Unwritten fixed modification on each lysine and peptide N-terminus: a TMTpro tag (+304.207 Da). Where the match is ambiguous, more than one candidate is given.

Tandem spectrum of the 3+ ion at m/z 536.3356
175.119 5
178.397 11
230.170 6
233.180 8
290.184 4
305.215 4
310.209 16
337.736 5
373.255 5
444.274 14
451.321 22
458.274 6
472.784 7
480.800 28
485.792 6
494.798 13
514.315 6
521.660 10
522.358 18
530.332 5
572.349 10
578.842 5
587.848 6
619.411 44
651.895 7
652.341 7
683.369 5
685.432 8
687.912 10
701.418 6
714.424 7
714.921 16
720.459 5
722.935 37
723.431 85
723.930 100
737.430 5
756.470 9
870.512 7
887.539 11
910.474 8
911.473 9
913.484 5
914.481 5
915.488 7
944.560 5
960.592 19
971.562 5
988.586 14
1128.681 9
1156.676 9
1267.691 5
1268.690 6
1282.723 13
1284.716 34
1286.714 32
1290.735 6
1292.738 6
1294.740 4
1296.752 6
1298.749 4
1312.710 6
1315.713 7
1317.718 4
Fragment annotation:
- 451.321: y1+ +K
- 522.358: y2+ +A
- 619.411: y3+ +P
- 310.209: y3++
- 720.459: y4+ +T
- 887.539: b5+
- 444.274: b5++
- 988.586: b6+ +T
- 494.798: b6++
- 1156.676: b8+ +PA
- 578.842: b8++
- 1128.681: y8-H2O+
- 572.349: b2-NH3+
- 685.432: b3-NH3+
- 756.470: b4-NH3+
- 870.512: b5-NH3+
- 971.562: b6-NH3+
- 485.792: b6-H2O++
- 960.592: a6+
- 530.332: precursor-H2O+++
- 305.215: whole tag
Rank 1: RQLANTPAK (prob. 99%)
Mass error: +2.4 ppm | Matched intensity: 31% | Cleavages seen: 4 of 8 | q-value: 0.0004 | Protein: Heat shock protein 26 (HSP26, P15992) | Position in protein: 37-45 | Protein's organism: Saccharomyces cerevisiae | Order taken from the database: R1-N5

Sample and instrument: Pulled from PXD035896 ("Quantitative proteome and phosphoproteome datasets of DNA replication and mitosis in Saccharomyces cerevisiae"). The sample material stems from Saccharomyces cerevisiae. Experimental condition: strain: W303; material: cells; genotype: wild type; medium: YEPD (yeast extract, peptone, glucose); method: TMT isobaric labelling. The enzyme used for digestion was trypsin. MS/MS fragmentation: HCD.